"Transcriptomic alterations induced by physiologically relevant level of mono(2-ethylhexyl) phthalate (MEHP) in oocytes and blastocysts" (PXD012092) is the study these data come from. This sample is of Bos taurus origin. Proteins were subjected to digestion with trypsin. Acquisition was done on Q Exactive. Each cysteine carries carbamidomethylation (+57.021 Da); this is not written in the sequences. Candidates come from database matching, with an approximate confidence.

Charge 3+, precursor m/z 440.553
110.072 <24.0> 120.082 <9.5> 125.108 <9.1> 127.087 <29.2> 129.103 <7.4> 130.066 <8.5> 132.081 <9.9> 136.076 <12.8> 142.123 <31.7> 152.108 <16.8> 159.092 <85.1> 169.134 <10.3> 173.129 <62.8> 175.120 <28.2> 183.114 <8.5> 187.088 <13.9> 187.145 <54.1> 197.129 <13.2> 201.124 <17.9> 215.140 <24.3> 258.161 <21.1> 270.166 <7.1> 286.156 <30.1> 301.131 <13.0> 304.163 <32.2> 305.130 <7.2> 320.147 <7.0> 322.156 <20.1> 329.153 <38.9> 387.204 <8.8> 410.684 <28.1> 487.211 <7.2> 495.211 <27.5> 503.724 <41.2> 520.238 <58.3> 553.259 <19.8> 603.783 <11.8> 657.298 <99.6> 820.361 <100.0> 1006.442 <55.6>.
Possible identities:
* LTVWYHSEER (very strong, 99%)
Share of listed intensity explained: 84% | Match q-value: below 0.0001 | Taxon: Bos taurus | Neutral mass: 1318.637 Da | Residues whose order the peaks leave open: S7-E8
Identified fragments: 820.361 y6+; 657.298 y5+; 159.092 W immonium; 173.129 int TV-CO; 520.238 y4+; 1006.442 y7+; 187.145 a2+; 503.724 y7++; 329.153 y5++; 304.163 y2+; 286.156 int VW; 175.120 y1+; 410.684 y6++; 495.211 y7-NH3++; 215.140 b2+; 110.072 H immonium; 258.161 int VW-CO; 553.259 y8++; 201.124 int TV; 197.129 b2-H2O+; 301.131 int YH; 136.076 Y immonium; 603.783 y9++; 387.204 int TVW; 183.114 int TV-H2O; 487.211 int WYH; 320.147 y5-H2O++